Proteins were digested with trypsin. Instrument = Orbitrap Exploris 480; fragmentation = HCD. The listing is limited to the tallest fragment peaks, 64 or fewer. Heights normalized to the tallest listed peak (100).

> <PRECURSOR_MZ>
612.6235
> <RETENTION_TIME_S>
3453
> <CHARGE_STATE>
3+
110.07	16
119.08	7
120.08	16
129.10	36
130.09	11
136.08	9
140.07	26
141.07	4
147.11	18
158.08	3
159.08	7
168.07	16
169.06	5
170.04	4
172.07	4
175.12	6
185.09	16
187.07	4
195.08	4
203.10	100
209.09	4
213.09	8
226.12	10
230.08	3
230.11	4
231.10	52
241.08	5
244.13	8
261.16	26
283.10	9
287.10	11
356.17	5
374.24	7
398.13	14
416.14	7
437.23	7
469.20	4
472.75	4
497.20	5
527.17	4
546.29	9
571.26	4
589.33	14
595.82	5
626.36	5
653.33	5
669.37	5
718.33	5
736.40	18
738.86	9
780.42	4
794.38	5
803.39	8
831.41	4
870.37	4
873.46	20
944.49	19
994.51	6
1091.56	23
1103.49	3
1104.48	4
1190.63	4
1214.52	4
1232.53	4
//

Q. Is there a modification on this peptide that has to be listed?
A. No, nothing to report.

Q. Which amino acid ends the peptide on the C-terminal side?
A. K, that is, lysine.

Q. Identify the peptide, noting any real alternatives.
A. TEEGNDVFAHFSQINK
P(correct): 0.99

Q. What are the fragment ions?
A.
m/z 203.10: a2
m/z 231.10: b2
m/z 129.10: y1-H2O
m/z 261.16: y2
m/z 1091.56: y9
m/z 873.46: y7
m/z 944.49: y8
m/z 147.11: y1
m/z 736.40: y6
m/z 120.08: immonium F
m/z 110.07: immonium H
m/z 589.33: y5
m/z 130.09: y1-NH3
m/z 287.10: GND internal
m/z 738.86: y13++
m/z 546.29: y9++
m/z 244.13: y2-NH3
m/z 803.39: y14++
m/z 213.09: b2-H2O
m/z 416.14: EGND internal
m/z 437.23: y7++
m/z 374.24: y3
m/z 159.08: EG-CO internal
m/z 794.38: y14-H2O++
m/z 356.17: FAH internal
m/z 595.82: y10++
m/z 169.06: EG-H2O internal
m/z 653.33: y11++
m/z 187.07: EG internal
m/z 472.75: y8++
m/z 1190.63: y10
m/z 172.07: GN internal
m/z 230.08: ND internal

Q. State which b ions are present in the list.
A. b2.

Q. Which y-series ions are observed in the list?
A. y1, y2, y3, y5, y6, y7, y8, y9, y10, y11, y13 and y14.

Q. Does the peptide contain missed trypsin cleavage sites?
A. There are none.